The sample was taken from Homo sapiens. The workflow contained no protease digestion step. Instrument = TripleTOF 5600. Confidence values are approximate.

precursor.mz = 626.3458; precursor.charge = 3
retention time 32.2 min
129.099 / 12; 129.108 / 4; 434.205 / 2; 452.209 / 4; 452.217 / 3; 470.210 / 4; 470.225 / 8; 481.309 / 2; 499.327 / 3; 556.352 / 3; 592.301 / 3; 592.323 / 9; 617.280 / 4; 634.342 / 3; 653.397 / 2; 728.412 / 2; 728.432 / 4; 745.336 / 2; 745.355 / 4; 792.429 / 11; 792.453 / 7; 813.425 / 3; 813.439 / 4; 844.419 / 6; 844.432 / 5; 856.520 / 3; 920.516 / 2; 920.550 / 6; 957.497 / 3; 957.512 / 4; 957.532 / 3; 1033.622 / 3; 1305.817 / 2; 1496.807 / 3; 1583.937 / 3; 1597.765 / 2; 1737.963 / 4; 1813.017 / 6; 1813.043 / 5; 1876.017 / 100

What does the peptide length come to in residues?
17 residues long.

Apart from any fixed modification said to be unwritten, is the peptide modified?
Yes, namely cyclisation to pyroglutamate on the N-terminus and oxidation on M16.

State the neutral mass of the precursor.
1876.016 Da, calculated as (m/z − 1.00728) × 3.

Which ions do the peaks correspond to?
592.323,y6
792.429,y8 +SL
920.516,y9 +K
1033.622,y10 +L
470.225,b4
617.280,b5 +F
745.355,b6 +Q
844.419,b7 +V
957.497,b8 +L
1583.937,b14
792.453,b14^2+
728.432,y8-CH4SO
856.520,y9-CH4SO
452.217,b4-H2O
634.342,b11-H2O^2+

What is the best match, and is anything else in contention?
[Gln->pyro-Glu]-QTKEFQVLKSLGKLAM[Oxidation]G
Est. probability: 0.99

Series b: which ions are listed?
b4, b5, b6, b7, b8 and b14.

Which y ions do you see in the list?
y6, y8, y9 and y10.

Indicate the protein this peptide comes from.
Beta-galactoside alpha-2,6-sialyltransferase 1 (ST6GAL1, P15907), residues 41 to 57.